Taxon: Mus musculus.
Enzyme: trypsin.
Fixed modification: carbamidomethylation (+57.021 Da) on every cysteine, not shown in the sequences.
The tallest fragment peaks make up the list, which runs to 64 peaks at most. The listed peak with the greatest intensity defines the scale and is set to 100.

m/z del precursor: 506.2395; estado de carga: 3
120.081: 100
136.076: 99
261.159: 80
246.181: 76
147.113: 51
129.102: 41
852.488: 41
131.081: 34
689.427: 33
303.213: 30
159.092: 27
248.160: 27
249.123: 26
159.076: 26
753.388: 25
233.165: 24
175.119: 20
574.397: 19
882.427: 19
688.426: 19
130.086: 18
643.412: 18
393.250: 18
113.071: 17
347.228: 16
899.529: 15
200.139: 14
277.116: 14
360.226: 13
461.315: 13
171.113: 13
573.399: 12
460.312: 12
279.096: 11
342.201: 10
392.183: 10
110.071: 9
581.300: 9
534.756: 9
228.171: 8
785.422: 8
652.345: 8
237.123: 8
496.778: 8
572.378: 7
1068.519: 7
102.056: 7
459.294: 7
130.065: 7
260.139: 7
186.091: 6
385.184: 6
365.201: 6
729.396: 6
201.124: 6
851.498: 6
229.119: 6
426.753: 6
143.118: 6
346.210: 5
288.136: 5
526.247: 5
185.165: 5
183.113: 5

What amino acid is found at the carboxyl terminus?
Arginine, symbol R.

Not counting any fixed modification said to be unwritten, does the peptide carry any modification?
No, none to report.

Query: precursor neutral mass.
Take the m/z, subtract 1.00728, multiply what remains by 3, and you get 1515.697 Da.

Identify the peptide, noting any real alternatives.
FEATWETAYDKR
ID confidence: very high, 99%

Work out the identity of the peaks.
120.081: immonium F, 136.076: immonium Y, 303.213: y2, 159.092: immonium W, 249.123: a2, 753.388: y6, 175.119: y1, 882.427: y7, 277.116: b2, 581.300: y4, 534.756: y8++, 652.345: y5, 1068.519: y8, 102.056: immonium E, 526.247: y8-NH3++
Probable co-eluting peptide: GTYDILVTK (2+), giving 147.113: y1, 159.076: b2, 248.160: y2, 347.228: y3, 460.312: y4, 573.399: y5, 688.426: y6